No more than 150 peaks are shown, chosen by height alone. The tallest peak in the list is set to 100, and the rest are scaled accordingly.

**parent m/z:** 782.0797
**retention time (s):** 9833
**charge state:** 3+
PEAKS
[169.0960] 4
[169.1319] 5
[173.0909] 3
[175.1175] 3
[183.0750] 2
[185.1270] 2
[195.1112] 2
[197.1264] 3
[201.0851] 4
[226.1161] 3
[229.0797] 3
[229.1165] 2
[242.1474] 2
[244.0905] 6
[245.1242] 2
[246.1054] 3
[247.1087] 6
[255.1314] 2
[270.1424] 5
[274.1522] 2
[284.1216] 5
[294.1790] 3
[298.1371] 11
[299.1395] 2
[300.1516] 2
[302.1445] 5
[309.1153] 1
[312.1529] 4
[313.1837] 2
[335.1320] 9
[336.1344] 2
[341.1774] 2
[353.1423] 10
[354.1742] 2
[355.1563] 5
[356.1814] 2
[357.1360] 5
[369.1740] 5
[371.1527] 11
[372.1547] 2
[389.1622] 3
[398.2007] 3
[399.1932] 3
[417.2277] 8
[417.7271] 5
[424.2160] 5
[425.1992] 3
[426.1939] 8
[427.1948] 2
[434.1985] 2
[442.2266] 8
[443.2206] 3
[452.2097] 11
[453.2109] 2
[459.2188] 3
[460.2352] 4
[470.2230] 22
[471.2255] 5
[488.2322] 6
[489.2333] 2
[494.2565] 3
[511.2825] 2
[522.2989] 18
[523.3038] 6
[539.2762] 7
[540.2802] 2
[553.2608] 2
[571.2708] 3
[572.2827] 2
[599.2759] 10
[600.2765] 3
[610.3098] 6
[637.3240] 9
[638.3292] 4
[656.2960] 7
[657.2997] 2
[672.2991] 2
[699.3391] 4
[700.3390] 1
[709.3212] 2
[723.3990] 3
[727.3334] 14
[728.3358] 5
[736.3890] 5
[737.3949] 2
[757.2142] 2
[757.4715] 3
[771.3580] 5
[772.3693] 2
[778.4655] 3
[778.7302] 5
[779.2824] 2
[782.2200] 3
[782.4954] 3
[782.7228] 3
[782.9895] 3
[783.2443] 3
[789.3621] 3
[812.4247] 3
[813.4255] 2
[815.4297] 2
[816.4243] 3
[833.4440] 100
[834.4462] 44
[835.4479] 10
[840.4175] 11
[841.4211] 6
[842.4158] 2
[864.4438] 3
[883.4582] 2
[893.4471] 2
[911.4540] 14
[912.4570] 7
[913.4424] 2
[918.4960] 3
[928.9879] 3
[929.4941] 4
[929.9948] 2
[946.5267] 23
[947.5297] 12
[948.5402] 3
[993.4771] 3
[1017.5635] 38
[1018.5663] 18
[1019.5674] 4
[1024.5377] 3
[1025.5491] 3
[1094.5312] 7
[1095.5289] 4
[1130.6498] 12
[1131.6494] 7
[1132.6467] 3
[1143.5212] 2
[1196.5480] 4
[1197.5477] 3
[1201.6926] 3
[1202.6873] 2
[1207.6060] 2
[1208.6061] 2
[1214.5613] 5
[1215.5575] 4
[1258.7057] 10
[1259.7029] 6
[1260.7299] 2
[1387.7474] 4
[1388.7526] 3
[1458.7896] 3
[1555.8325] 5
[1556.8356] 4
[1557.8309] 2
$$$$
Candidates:
1. EATSVPGFPAEGAIALPVDFLSR: 99%
Modified residues: none
Formula: C107H166N26O33
Calculated monoisotopic mass: 2343.2111 Da
Precursor mass error: +2.6 ppm
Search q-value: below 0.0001
Observed mass: 2343.217 Da
Ions assigned:
- internal-PA, 169.0960
- internal-VP-CO, 169.1319
- a2, 173.0909
- y1, 175.1175
- b2-H2O, 183.0750
- internal-AI, 185.1270
- internal-VP, 197.1264
- b2, 201.0851
- internal-GAI, 242.1474
- y2-NH3, 245.1242
- b3-H2O, 284.1216
- internal-PAE, 298.1371
- internal-PAE iso1, 299.1395
- internal-PGF, 302.1445
- internal-PVD, 312.1529
- internal-GAIA, 313.1837
- internal-SVPG, 341.1774
- internal-PAEG, 355.1563
- b4-H2O, 371.1527
- b4-H2O iso1, 372.1547
- b4, 389.1622
- y7++, 417.2277
- y7++ iso1, 417.7271
- internal-PAEGA, 426.1939
- internal-PAEGA iso1, 427.1948
- internal-PVDF, 459.2188
- a5, 460.2352
- b5-H2O, 470.2230
- b5-H2O iso1, 471.2255
- b5, 488.2322
- b5 iso1, 489.2333
- y4, 522.2989
- y4 iso1, 523.3038
- internal-PAEGAI, 539.2762
- internal-PAEGAI iso1, 540.2802
- internal-PGFPAE, 599.2759
- internal-PGFPAE iso1, 600.2765
- y5, 637.3240
- y5 iso1, 638.3292
- y6, 736.3890
- y6 iso1, 737.3949
- b8-H2O, 771.3580
- b8, 789.3621
- y7-H2O, 815.4297
- y7-NH3, 816.4243
- y7, 833.4440
- y7 iso1, 834.4462
- y7 iso2, 835.4479
- y18++, 928.9879
- y8-NH3, 929.4941
- y8, 946.5267
- y8 iso1, 947.5297
- y8 iso2, 948.5402
- y9, 1017.5635
- y9 iso1, 1018.5663
- y9 iso2, 1019.5674
- y10, 1130.6498
- y10 iso1, 1131.6494
- y10 iso2, 1132.6467
- b12, 1143.5212
- b13-H2O, 1196.5480
- b13-H2O iso1, 1197.5477
- y11, 1201.6926
- y11 iso1, 1202.6873
- b13, 1214.5613
- b13 iso1, 1215.5575
- y12, 1258.7057
- y12 iso1, 1259.7029
- y13, 1387.7474
- y13 iso1, 1388.7526
- y14, 1458.7896
- y15, 1555.8325
- y15 iso1, 1556.8356
- y15 iso2, 1557.8309

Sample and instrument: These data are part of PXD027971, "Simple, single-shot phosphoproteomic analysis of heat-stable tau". Organisms in this study: Macaca mulatta and Rattus norvegicus. Sample conditions: material: dorsolateral prefrontal cortex; time: 19.5 years of age; age group: aged, low tau phosphorylation; extract: heat-stable fraction, total lysate (unenriched). Digestion of the proteins employed trypsin. The measurements were made on Q Exactive.